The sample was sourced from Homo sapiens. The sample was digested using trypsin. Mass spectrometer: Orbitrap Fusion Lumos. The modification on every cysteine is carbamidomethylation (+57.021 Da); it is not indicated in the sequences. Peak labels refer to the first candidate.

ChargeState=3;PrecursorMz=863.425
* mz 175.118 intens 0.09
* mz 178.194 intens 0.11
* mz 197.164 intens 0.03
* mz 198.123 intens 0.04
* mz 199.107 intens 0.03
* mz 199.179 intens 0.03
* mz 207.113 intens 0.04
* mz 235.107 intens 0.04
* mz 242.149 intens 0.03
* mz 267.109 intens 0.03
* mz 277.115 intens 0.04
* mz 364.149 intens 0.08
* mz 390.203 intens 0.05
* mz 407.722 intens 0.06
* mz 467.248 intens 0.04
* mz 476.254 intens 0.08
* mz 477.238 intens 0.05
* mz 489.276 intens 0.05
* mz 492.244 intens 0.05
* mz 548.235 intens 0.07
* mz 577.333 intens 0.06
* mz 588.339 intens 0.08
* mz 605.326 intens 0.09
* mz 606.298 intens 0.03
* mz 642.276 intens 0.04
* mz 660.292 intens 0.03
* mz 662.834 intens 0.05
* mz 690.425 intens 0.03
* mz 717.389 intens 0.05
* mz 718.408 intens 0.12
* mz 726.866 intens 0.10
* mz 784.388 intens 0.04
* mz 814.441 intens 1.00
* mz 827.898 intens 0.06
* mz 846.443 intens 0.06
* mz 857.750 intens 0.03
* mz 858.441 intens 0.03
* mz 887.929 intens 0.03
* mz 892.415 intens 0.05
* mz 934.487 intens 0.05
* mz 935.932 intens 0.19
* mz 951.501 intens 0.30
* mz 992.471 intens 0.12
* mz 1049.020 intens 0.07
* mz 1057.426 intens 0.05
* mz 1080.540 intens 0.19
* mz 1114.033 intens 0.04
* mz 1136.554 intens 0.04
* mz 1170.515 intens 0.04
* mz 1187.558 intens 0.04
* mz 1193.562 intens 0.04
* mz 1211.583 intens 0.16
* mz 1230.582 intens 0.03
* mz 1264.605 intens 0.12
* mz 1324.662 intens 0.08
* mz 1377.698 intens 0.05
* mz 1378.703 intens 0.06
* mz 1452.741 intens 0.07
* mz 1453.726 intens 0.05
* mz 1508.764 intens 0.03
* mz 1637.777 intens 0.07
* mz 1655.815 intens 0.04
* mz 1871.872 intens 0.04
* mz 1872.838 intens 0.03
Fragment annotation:
175.12,y1 +R
489.28,y4 +SQV
588.34,y5 +V
717.39,y6 +E
814.44,y7 +P
407.72,y7^2
951.50,y8 +H
476.25,y8^2
1080.54,y9 +E
1211.58,y10 +M
606.30,y10^2
1324.66,y11 +L
662.83,y11^2
1452.74,y13 +GA
726.87,y13^2
784.39,y14^2 +D
827.90,y15^2 +S
892.42,y16^2 +E
935.93,y17^2 +S
992.47,y18^2 +L
1049.02,y19^2 +L
1230.58,y22^2 +SFE
492.24,b4
605.33,b5 +L
718.41,b6 +L
934.49,b8 +SE
1136.55,b10 +SD
1193.56,b11 +G
1264.61,b12 +A
1377.70,b13 +L
1637.78,b15 +ME
887.93,b16^2 +H
1871.87,b17 +P
467.25,y8-H2O^2
1378.70,y12-NH3
198.12,b2-H2O
199.11,b2-NH3
577.33,a5
857.75,precursor-NH3^3
207.11,int SF-CO
235.11,int SF
242.15,int GAL
267.11,int EH
364.15,int SFE
390.20,int FEL
Proposed peptides:
#1 KSFELLSESDGALMEHPEVSQVR (99%)
Mods: none
Monoisotopic mass: 2587.2588 Da
Intensity explained: 84%
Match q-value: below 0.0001
From protein: Bestrophin-1 (BEST1, O76090)
Protein's organism: Homo sapiens
Neutral mass: 2587.253 Da